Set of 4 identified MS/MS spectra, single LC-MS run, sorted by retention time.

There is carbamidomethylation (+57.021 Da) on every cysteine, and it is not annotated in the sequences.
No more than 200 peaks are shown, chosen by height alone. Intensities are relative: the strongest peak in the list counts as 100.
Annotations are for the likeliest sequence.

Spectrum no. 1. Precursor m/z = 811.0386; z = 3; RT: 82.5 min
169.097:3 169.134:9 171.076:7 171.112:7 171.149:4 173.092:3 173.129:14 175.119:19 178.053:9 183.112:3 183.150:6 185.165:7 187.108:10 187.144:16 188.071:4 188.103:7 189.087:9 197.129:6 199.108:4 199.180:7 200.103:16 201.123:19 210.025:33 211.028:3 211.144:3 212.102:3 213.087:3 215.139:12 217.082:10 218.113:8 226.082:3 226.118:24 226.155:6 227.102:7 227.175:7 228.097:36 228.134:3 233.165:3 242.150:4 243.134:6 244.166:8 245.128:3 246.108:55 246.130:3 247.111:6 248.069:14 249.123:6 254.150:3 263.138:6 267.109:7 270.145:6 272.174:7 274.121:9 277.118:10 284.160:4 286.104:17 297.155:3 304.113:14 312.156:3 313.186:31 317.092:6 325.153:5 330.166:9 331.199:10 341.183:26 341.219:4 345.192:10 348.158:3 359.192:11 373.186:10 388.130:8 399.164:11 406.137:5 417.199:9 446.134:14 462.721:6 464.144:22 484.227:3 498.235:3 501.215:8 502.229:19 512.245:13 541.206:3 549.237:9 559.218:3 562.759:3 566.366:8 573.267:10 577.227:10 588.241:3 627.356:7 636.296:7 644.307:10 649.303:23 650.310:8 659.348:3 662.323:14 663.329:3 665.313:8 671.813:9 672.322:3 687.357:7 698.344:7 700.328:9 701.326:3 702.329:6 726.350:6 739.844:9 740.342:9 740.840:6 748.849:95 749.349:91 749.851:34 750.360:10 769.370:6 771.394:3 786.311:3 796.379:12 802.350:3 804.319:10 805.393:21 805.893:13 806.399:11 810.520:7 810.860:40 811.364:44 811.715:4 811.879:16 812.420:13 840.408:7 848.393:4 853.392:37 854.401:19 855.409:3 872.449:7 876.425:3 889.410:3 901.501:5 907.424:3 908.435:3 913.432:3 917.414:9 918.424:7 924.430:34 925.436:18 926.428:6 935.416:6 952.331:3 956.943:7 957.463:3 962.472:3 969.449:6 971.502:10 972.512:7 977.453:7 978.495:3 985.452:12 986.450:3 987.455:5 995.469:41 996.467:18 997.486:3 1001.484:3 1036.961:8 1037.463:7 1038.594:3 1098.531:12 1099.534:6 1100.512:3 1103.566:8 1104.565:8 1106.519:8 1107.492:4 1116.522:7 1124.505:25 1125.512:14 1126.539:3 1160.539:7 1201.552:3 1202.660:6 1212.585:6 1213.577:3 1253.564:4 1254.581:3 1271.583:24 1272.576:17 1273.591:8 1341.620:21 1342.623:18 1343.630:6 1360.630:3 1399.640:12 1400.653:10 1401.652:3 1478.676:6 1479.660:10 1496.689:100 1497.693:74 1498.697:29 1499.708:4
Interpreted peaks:
399.16 y3 +NEH
512.25 y4 +L
649.30 y5 +H
325.15 y5++
796.38 y6 +F
853.39 y7 +G
924.43 y8 +A
462.72 y8++
995.47 y9 +A
498.24 y9++
1124.51 y10 +E
562.76 y10++
1271.58 y11 +F
636.30 y11++
671.81 y12++ +A
1399.64 y13 +G
700.33 y13++
1496.69 y14 +P
748.85 y14++
805.39 y15++ +L
913.43 y17++ +SE
956.94 y18++ +S
1036.96 y19++ +C
246.11 b3 +SGT
359.19 b4 +I
935.42 b9
1160.54 b12 +PGA
267.11 y2-H2O
977.45 y9-H2O
1106.52 y10-H2O
1107.49 y10-NH3
1253.56 y11-H2O
1478.68 y14-H2O
1479.66 y14-NH3
739.84 y14-H2O++
740.34 y14-NH3++
228.10 b3-H2O
341.18 b4-H2O
501.22 b5-H2O
588.24 b6-H2O
804.32 b8-H2O
917.41 b9-H2O
218.11 a3
331.20 a4
907.42 a9
183.15 int(LP-CO)
187.14 int(TI-CO)
189.09 int(SE-CO)
197.13 int(TI-H2O)
200.10 int(AAG)
211.14 int(LP)
215.14 int(TI)
217.08 int(SE)
226.12 int(PGA)
228.13 int(LN)
243.13 int(EL)
248.07 int(CS)
249.12 int(FE-CO)
274.12 int(IC)
277.12 int(FE)
286.10 int(SSE-H2O)
304.11 int(SSE)
312.16 int(SEL-H2O)
330.17 int(SEL)
348.16 int(AFE)
373.19 int(PGAF)
417.20 int(SSEL)
464.14 int(CSSE)
502.23 int(PGAFE)
573.27 int(PGAFEA)
247.11 b3 iso1
650.31 y5 iso1
740.84 y14-NH3++ iso1
749.35 y14++ iso1
749.85 y14++ iso2
805.89 y15++ iso1
806.40 y15++ iso2
854.40 y7 iso1
855.41 y7 iso2
908.44 a9 iso1
918.42 b9-H2O iso1
925.44 y8 iso1
996.47 y9 iso1
1037.46 y19++ iso1
1125.51 y10 iso1
1272.58 y11 iso1
1400.65 y13 iso1
1401.65 y13 iso2
1497.69 y14 iso1
1498.70 y14 iso2
1499.71 y14 iso3
Top hit: SGTICSSELPGAFEAAGFHLNEH [very strong, 99%]
Calculated mass: 2430.0910 Da | Intensity explained: 64% | Backbone bonds with an ion: 17 of 22 | From protein: Calpain small subunit 1 (CAPNS1, P04632)

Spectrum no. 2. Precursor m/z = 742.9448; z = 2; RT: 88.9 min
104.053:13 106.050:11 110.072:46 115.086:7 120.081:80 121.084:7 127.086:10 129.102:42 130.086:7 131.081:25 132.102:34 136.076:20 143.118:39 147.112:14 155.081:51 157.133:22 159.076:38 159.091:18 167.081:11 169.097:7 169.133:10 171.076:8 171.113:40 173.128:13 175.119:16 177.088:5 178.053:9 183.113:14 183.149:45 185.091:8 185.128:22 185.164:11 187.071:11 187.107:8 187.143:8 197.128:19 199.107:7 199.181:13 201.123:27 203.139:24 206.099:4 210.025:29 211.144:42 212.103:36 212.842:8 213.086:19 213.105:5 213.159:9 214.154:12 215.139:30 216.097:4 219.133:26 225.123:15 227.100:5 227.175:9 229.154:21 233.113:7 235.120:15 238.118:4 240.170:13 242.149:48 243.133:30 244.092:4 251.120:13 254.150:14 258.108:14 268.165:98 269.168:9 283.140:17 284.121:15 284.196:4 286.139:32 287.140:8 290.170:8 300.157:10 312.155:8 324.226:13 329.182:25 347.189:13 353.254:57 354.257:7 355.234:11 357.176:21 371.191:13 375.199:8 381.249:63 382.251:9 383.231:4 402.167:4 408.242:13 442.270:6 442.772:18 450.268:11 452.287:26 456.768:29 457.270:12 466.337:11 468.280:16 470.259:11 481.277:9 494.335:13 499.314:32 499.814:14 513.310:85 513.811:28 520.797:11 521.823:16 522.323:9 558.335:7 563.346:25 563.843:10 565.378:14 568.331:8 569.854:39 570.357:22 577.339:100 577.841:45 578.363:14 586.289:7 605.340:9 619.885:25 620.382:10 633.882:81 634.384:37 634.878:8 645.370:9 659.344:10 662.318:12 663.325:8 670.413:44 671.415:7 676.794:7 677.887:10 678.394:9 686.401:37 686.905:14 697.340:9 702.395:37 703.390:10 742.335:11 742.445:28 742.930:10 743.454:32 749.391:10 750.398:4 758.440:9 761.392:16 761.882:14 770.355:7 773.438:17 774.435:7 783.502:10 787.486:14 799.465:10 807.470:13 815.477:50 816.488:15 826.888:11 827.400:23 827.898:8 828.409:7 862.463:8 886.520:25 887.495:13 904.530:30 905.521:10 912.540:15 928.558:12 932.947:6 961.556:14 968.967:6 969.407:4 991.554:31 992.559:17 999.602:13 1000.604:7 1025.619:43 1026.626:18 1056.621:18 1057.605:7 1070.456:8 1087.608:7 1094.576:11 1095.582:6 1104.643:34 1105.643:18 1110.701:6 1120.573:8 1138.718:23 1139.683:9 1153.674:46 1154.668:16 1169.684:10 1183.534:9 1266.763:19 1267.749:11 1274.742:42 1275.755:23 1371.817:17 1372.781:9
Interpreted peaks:
106.05 y1 +S
219.13 y2 +L
347.19 y3 +Q
670.41 y6 +PLL
807.47 y7 +H
904.53 y8 +P
991.55 y9 +S
1104.64 y10 +L
1274.74 y12 +GL
1371.82 y13 +P
686.40 y13++
211.14 b2 +IP
268.17 b3 +G
381.25 b4 +L
494.34 b5 +L
815.48 b8 +SPH
408.24 b8++
912.54 b9 +P
456.77 b9++
1025.62 b10 +L
513.31 b10++
569.85 b11++ +L
1266.76 b12 +Q
633.88 b12++
201.12 y2-H2O
329.18 y3-H2O
442.27 y4-H2O
886.52 y8-H2O
887.50 y8-NH3
1087.61 y10-NH3
677.89 y13-NH3++
183.15 a2
240.17 a3
353.25 a4
466.34 a5
787.49 a8
127.09 int(PG-CO)
143.12 int(GL-CO)
155.08 int(PG)
167.08 int(SP-H2O)
171.11 int(GL)
185.09 int(SP)
199.18 int(LL-CO)
214.15 int(LQ-CO)
227.18 int(LL)
235.12 int(PH)
242.15 int(LQ)
284.20 int(GLL)
324.23 int(PLL)
355.23 int(LLQ)
452.29 int(PLLQ)
468.28 int(PGLLS)
110.07 immonium H
269.17 b3 iso1
354.26 a4 iso1
382.25 b4 iso1
457.27 b9++ iso1
513.81 b10++ iso1
570.36 b11++ iso1
634.38 b12++ iso1
671.42 y6 iso1
678.39 y13-NH3++ iso1
686.91 y13++ iso1
816.49 b8 iso1
992.56 y9 iso1
1026.63 b10 iso1
1105.64 y10 iso1
1275.76 y12 iso1
Top hit: IPGLLSPHPLLQLS [very strong, 99%]
Calculated mass: 1483.8762 Da | Intensity explained: 47% | Backbone bonds with an ion: 13 of 13 | From protein: Fatty acid synthase (FASN, P49327)

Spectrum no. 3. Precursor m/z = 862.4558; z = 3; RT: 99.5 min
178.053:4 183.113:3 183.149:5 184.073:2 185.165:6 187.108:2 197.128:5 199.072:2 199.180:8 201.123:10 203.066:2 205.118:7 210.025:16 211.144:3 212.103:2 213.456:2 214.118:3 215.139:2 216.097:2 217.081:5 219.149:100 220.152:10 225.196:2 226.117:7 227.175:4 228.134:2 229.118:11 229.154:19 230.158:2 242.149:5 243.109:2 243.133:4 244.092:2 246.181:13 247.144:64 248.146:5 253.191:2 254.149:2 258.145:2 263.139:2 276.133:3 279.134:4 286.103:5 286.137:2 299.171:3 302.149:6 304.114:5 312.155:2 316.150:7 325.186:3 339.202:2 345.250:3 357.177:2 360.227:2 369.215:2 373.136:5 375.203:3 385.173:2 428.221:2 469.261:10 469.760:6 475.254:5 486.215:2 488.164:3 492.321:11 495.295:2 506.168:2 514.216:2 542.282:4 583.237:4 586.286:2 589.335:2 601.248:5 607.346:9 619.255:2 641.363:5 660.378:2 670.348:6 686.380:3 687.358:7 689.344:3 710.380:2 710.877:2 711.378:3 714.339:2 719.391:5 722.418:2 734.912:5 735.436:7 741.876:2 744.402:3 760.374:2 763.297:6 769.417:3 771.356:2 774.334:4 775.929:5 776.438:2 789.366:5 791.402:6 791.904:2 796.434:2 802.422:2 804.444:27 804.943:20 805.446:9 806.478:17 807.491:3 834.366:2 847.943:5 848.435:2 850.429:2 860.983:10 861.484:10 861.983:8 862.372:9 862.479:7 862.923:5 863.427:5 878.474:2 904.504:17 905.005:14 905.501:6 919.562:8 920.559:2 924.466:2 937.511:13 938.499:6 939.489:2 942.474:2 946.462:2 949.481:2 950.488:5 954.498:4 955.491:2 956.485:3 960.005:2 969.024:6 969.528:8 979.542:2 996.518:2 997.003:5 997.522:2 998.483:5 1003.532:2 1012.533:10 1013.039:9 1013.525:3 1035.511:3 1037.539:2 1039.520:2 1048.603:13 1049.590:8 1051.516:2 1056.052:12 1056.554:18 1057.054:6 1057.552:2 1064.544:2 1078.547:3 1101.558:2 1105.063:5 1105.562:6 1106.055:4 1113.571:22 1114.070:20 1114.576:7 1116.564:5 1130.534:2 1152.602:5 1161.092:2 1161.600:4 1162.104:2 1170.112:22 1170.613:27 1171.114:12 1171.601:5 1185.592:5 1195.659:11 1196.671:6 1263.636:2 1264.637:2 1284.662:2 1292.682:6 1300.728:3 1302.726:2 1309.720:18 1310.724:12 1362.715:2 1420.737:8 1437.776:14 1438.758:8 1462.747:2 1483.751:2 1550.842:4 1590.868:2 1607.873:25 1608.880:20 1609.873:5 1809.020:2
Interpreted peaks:
246.18 y2 +VK
345.25 y3 +V
492.32 y4 +F
607.35 y5 +D
735.44 y6 +K
806.48 y7 +A
919.56 y8 +I
1048.60 y9 +E
1195.66 y10 +F
1309.72 y11 +N
1437.78 y12 +Q
719.39 y12++
1550.84 y13 +L
775.93 y13++
1607.87 y14 +G
804.44 y14++
904.50 y16++ +SI
969.02 y17++ +E
1012.53 y18++ +S
1056.05 y19++ +S
1113.57 y20++ +D
1170.11 y21++ +L
247.14 b2 +FV
360.23 b3 +L
475.25 b4 +D
1035.51 b10
229.15 y2-NH3
589.34 y5-H2O
1292.68 y11-NH3
1420.74 y12-NH3
710.38 y12-H2O++
1590.87 y14-NH3
1003.53 y18-H2O++
1105.06 y20-NH3++
1161.09 y21-H2O++
1161.60 b21-H2O++
219.15 a2
183.11 int(SI-H2O)
199.07 int(SE-H2O)
201.12 int(SI)
203.07 int(DS)
215.14 int(EI-CO)
217.08 int(SE)
229.12 int(LD)
242.15 int(LQ)
243.11 int(QN)
243.13 int(EI)
258.15 int(SIG)
286.10 int(SSE-H2O)
299.17 int(GLQ)
304.11 int(SSE)
316.15 int(LDS)
220.15 a2 iso1
230.16 y2-NH3 iso1
248.15 b2 iso1
710.88 y12-H2O++ iso1
711.38 y12-H2O++ iso2
776.44 y13++ iso1
804.94 y14++ iso1
805.45 y14++ iso2
905.01 y16++ iso1
905.50 y16++ iso2
920.56 y8 iso1
969.53 y17++ iso1
1013.04 y18++ iso1
1056.55 y19++ iso1
1057.05 y19++ iso2
1057.55 y19++ iso3
1105.56 y20-NH3++ iso1
1106.06 y20-NH3++ iso2
1114.07 y20++ iso1
1114.58 y20++ iso2
1162.10 b21-H2O++ iso1
1170.61 y21++ iso1
1171.11 y21++ iso2
1196.67 y10 iso1
1310.72 y11 iso1
1608.88 y14 iso1
1609.87 y14 iso2
Top hit: FVLDSSESIGLQNFEIAKDFVVK [very strong, 99%]
Calculated mass: 2584.3425 Da | Intensity explained: 64% | Backbone bonds with an ion: 19 of 22 | From protein: Collagen alpha-1(VI) chain (COL6A1, P12109)

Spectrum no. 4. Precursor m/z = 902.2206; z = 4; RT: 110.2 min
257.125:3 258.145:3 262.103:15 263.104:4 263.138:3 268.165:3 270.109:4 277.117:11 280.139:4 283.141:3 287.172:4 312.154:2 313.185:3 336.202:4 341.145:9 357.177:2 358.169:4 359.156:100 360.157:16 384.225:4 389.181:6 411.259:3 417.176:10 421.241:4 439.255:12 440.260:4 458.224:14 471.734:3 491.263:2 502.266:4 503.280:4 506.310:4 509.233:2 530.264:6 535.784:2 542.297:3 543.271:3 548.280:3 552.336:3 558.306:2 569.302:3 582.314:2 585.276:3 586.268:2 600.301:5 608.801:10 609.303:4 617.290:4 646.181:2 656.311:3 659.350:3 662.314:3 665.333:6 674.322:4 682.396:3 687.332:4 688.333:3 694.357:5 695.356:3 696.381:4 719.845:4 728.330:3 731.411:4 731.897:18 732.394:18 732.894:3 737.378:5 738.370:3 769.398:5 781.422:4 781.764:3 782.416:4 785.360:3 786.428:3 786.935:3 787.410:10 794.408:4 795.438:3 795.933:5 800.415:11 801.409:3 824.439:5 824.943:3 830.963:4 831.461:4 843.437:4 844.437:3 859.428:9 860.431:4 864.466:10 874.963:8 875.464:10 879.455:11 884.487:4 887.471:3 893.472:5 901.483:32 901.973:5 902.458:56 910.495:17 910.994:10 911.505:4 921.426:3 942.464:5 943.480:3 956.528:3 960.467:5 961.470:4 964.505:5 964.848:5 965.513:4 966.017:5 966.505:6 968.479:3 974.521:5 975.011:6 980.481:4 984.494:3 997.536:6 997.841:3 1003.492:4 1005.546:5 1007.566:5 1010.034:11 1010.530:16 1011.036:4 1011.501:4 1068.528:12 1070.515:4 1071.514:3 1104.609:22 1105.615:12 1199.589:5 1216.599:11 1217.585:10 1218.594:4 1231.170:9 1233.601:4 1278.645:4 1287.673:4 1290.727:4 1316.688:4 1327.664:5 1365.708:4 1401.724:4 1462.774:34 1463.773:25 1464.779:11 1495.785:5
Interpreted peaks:
262.10 y2 +DQ
359.16 y3 +P
458.22 y4 +V
694.36 y6 +HV
864.47 y8 +AV
1365.71 y12
1462.77 y13 +P
731.90 y13++
795.93 y14++ +K
824.44 y15++ +G
874.96 y16++ +T
910.50 y17++ +A
974.52 y18++ +Q
1010.03 y19++ +A
258.15 b3 +ASV
674.32 b7
787.41 b8 +L
1003.49 b10 +SE
1217.59 b12 +LT
341.15 y3-H2O
786.94 y14-H2O++
509.23 b6-H2O
656.31 b7-H2O
769.40 b8-H2O
1199.59 b12-H2O
1327.66 b13-H2O
901.97 parent++++
257.13 int(QQ)
270.11 int(PDG)
287.17 int(TGK)
312.15 int(VPD)
313.19 int(QLA)
336.20 int(VHV)
358.17 int(TQQ)
384.23 int(LAQA)
389.18 int(PQY)
417.18 int(PDGF)
502.27 int(PQYI)
530.26 int(PDGFL)
617.29 int(PDGFLS)
263.10 y2 iso1
360.16 y3 iso1
695.36 y6 iso1
732.39 y13++ iso1
732.89 y13++ iso2
824.94 y15++ iso1
875.46 y16++ iso1
910.99 y17++ iso1
1010.53 y19++ iso1
1011.04 y19++ iso2
1218.59 b12 iso1
1463.77 y13 iso1
1464.78 y13 iso2
Top hit: ASVPDGFLSELTQQLAQATGKPPQYIAVHVVPDQ as its M+1 isotope [strong, 85%]; else none of these [very weak, 15%]
Calculated mass: 3603.8573 Da | Intensity explained: 49% | Backbone bonds with an ion: 18 of 33 | From protein: Macrophage migration inhibitory factor (MIF, P14174)

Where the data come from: The biological material was derived from Homo sapiens. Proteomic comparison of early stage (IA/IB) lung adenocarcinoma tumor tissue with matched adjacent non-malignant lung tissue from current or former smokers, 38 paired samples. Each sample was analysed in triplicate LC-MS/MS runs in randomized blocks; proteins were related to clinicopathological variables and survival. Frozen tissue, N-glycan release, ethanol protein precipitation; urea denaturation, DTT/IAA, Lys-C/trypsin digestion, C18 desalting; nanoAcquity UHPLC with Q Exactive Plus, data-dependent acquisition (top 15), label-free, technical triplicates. Recorded for this sample: material: lung tissue; clinical group: adjacent non-malignant lung tissue; method: nanoLC-MS/MS, Q Exactive Plus, data-dependent, label-free. Fragmentation: HCD.